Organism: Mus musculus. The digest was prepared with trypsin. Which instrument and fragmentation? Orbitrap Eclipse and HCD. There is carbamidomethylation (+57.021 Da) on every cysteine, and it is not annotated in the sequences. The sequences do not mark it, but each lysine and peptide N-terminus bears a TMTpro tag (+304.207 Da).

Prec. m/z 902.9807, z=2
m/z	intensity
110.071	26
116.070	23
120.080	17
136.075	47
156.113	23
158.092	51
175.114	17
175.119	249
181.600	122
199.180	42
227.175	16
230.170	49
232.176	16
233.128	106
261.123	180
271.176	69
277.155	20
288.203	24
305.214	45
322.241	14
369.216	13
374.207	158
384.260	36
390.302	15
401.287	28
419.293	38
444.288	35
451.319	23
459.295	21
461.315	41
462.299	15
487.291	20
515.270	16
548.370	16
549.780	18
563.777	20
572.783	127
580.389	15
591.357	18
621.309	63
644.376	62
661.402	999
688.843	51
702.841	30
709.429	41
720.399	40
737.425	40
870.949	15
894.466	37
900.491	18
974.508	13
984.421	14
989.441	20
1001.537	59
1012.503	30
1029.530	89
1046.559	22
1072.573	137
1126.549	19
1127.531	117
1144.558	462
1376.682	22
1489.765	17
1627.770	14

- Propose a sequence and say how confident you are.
  RFEYEDPYLIR (confidence 99%)

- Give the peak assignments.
  y5 (661.402), b6 (1144.558), y1 (175.119), int. PY (261.123), int. PYL (374.207), b6²⁺ (572.783), b6-NH3 (1127.531), int. PY-CO (233.128), b5 (1029.530), y2-NH3 (271.176), b7²⁺ (621.309), y5-NH3 (644.376), a5 (1001.537), y1-NH3 (158.092), immonium Y (136.075), whole tag (305.214), int. LI-CO (199.180), a3 (709.429), b1 (461.315), b3 (737.425), b3-NH3 (720.399), precursor-NH3²⁺ (894.466), y3-NH3 (384.260), b5-NH3 (1012.503), b8²⁺ (702.841), y3 (401.287), y2 (288.203), b6-H2O²⁺ (563.777), int. PYLI (487.291), int. YL (277.155), b6-H2O (1126.549), b2-NH3 (591.357), b4 (900.491), immonium F (120.080), b5²⁺ (515.270), int. LI (227.175), a2 (580.389)

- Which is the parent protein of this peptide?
  Cytochrome P450 2D11 (Cyp2d11, P24457), residues 197 to 207; number of other genes with the same peptide: 2.